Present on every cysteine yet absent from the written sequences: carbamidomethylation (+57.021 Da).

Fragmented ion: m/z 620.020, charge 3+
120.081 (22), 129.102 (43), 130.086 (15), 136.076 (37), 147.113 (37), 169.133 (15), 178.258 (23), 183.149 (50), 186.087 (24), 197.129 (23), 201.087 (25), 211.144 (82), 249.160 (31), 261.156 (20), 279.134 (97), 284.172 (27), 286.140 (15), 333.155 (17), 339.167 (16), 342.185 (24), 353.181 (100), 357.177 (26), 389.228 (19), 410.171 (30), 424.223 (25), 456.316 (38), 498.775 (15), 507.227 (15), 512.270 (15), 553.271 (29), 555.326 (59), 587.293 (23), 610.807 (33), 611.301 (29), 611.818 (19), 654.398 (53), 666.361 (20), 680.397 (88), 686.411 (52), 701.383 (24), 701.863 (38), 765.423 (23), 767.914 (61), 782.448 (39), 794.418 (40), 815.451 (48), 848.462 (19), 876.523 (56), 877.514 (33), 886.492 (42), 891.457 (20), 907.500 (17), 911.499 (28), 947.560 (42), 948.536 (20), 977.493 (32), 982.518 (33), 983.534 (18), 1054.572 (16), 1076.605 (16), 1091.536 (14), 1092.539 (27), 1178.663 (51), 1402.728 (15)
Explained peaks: 147.113 y1 +K; 284.172 y2 +H; 555.326 y5 +SAL; 654.398 y6 +V; 782.448 y7 +Q; 911.499 y8 +E; 982.518 y9 +A; 1178.663 y11 +PV; 767.914 y15++; 211.144 b2 +IP; 680.397 b7; 876.523 b9 +PV; 947.560 b10 +A; 1076.605 b11 +E; 129.102 y1-H2O; 130.086 y1-NH3; 765.423 y7-NH3; 815.451 y16-H2O++; 183.149 a2; 286.140 int(PTS); 339.167 int(EQV-H2O); 357.177 int(EQV)
Call: IPLPTSAPVAEQVSALHK [0.99]
Mods: none
Elemental formula: C84H140N22O25
Monoisotopic mass: 1857.0360 Da
Share of listed intensity explained: 43%
Bonds covered: 10 of 17
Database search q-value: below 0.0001
From protein: Beta-ureidopropionase (Upb1, Q8VC97)
Location: 81-98
Protein's organism: Mus musculus
Stretches of unproven order: I1-P2, P4-A7, P8-V9, S14-L16
Probably mixed in: GQFLQLSQYR (2+), giving 186.087 b2; 333.155 b3; 553.271 y4; 666.361 y5; 794.418 y6; 907.500 y7; 1054.572 y8

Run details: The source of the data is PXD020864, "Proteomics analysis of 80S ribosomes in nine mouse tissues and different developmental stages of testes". The sample was obtained from Mus musculus. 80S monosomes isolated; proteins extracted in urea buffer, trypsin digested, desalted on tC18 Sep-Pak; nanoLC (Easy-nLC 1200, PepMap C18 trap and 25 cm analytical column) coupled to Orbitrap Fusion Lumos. The sample: material: liver; time: adult; extract: 80S ribosome (monosome) proteins. For digestion, trypsin was used. Acquisition details: instrument Orbitrap Fusion Lumos, fragmentation HCD.